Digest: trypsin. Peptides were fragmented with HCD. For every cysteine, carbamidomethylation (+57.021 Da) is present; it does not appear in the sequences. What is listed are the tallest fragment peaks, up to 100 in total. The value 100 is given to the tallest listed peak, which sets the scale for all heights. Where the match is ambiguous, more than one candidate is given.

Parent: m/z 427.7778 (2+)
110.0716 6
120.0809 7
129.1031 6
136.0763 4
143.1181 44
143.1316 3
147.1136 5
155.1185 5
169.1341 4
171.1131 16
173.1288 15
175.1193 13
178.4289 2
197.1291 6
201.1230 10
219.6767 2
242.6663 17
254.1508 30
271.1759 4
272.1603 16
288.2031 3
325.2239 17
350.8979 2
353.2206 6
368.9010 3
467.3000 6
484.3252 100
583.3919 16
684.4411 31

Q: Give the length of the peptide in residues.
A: 8 residues in total.

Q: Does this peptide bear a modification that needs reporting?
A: Negative.

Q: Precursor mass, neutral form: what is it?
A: With 1.00728 as the proton mass, (m/z − 1.00728) × 2 = 853.541 Da.

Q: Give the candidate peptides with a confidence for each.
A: GLTVPVIR, 99%

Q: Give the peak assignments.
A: 143.1181 [a2], 169.1341 [internal-VP-CO], 171.1131 [b2], 173.1288 [internal-TV-CO], 175.1193 [y1], 197.1291 [internal-VP], 201.1230 [internal-TV], 242.6663 [y4++], 254.1508 [b3-H2O], 271.1759 [y2-NH3], 272.1603 [b3], 288.2031 [y2], 353.2206 [b4-H2O], 467.3000 [y4-NH3], 484.3252 [y4], 583.3919 [y5], 684.4411 [y6]

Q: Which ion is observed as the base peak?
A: The ion observed at m/z 484.3252 is y4. It represents the last 4 residues (PVIR), charge 1+.

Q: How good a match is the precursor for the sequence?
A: Calculated m/z: 427.7765; error: +2.9 ppm.